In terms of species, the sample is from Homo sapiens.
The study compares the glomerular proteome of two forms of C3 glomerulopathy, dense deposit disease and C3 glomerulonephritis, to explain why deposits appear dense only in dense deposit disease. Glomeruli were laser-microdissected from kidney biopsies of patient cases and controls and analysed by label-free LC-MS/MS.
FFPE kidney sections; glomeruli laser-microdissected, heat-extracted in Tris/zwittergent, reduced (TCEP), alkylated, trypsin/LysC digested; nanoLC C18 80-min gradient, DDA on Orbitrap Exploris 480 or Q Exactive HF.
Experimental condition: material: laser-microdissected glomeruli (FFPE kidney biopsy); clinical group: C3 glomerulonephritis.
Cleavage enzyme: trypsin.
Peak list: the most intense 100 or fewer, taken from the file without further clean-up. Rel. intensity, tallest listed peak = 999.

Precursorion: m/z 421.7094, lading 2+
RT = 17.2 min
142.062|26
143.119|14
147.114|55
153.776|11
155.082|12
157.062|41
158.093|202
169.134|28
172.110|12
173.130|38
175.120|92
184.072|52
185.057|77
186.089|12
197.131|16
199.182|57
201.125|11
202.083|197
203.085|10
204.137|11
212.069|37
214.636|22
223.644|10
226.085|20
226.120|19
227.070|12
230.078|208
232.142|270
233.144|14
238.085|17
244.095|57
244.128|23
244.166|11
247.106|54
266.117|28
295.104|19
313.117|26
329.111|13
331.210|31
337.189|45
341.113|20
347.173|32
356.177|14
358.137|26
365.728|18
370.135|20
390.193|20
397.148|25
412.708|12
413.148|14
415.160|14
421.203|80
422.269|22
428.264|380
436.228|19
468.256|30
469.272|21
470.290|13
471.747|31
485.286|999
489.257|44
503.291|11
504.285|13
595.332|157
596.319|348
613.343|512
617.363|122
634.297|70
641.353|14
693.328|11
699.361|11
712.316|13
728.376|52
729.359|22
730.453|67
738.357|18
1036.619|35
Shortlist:
* [Carbamidomethyl]-GDQGPVGR [very likely]
Mass error: +0.0 ppm
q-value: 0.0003
Observed mass: 841.404 Da
Order not shown by the fragments: none
Peaks accounted for:
175.12: y(1)+
232.14: y(2)+
331.21: y(3)+
428.26: y(4)+
214.64: y(4)++
485.29: y(5)+
613.34: y(6)+
728.38: y(7)+
230.08: b(2)+
358.14: b(3)+
415.16: b(4)+
158.09: y(1)-NH3+
468.26: y(5)-NH3+
596.32: y(6)-NH3+
356.18: y(7)-NH3++
212.07: b(2)-H2O+
341.11: b(3)-NH3+
397.15: b(4)-H2O+
202.08: a(2)+
412.71: p-H2O++
155.08: internal-GP
169.13: internal-PV-CO
186.09: internal-QG
197.13: internal-PV
244.10: internal-DQ
203.09: a(2)+ 13C
233.14: y(2)+ 13C